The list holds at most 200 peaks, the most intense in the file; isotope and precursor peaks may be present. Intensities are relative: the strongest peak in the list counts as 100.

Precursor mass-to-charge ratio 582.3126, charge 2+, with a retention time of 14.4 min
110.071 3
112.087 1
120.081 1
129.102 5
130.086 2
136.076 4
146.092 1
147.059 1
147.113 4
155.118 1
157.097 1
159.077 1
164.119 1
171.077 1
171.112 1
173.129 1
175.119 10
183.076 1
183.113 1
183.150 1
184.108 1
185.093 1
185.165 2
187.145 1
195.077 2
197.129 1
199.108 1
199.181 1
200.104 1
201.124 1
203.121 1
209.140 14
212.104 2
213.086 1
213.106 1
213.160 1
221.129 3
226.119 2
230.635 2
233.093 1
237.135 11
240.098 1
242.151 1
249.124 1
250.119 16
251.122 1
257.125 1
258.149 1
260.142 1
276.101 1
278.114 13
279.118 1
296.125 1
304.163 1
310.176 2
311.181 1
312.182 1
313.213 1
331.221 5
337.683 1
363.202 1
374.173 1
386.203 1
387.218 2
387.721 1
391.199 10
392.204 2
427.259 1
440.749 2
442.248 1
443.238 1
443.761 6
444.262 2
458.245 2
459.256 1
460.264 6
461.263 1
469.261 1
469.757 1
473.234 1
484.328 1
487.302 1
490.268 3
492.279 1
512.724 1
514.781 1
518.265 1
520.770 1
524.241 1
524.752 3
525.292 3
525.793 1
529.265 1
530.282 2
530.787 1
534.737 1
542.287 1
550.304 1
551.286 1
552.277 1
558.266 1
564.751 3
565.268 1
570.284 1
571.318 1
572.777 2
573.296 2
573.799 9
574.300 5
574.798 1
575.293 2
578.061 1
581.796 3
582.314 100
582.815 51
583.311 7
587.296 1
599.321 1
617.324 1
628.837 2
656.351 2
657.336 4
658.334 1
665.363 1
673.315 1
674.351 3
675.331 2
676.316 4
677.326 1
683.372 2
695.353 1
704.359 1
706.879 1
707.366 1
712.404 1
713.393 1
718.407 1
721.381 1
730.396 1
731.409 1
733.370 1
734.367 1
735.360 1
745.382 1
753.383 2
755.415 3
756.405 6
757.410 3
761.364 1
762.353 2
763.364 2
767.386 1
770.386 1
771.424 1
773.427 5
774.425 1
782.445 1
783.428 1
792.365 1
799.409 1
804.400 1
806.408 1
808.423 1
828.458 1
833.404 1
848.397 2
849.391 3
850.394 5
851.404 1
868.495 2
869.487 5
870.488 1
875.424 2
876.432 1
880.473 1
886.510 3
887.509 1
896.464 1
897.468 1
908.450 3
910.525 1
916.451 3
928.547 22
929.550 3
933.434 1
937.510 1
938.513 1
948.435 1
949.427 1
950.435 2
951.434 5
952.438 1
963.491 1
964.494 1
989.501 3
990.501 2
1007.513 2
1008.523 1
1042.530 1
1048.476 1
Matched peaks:
y1 175.12
y2 331.22
y3 460.26
y4 575.29
y5(2+) 337.68
y6 773.43
y6(2+) 387.22
y7 886.51
y7(2+) 443.76
y8(2+) 525.29
b2 278.11
b3 391.20
b4 490.27
b6 704.36
b7 833.40
b8 989.50
y2-18 313.21
y3-17 443.24
y4-17 558.27
y5-18 656.35
y5-17 657.34
y6-18 755.42
y6-17 756.41
y7-18 868.50
y7-17 869.49
b3-17 374.17
a2 250.12
a3 363.20
parent-17(2+) 573.80
parent(2+) 582.31
int. IV-28 185.17
int. IV 213.16
int. IVVD 427.26
immonium R-17 112.09
immonium Y 136.08
a2 13C 251.12
b2 13C 279.12
y6(2+) 13C 387.72
b3 13C 392.20
y7(2+) 13C 444.26
y3 13C 461.26
y8(2+) 13C 525.79
parent-17(2+) 13C 574.30
parent-17(2+) 13C2 574.80
parent(2+) 13C 582.82
parent(2+) 13C2 583.31
y5-17 13C 658.33
y6-17 13C 757.41
y6 13C 774.43
y7-17 13C 870.49
y7 13C 887.51
b8 13C 990.50
Peptide call: NYIVVDERR [99%]
Matched intensity: 57%
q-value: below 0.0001
Species: Homo sapiens
Observed mass: 1162.611 Da

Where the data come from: Material from Homo sapiens was analysed. Flag immunoprecipitation-mass spectrometry was used to find proteins that interact with CDK4, seeking deubiquitinases that control CDK4 stability. HEK-293T cells were transfected with Flag-tagged CDK4 or an empty Flag vector and the anti-Flag pull-downs were compared. The sample: strain: HEK-293T; material: cells; genotype: Flag-CDK4 overexpression; treatment: anti-Flag immunoprecipitation; time: 48 h after transfection; extract: Flag M2-agarose pull-down, SDS-PAGE. Proteins were proteolysed with trypsin. The mass spectrometer used was Orbitrap Fusion Lumos, with HCD as the fragmentation method.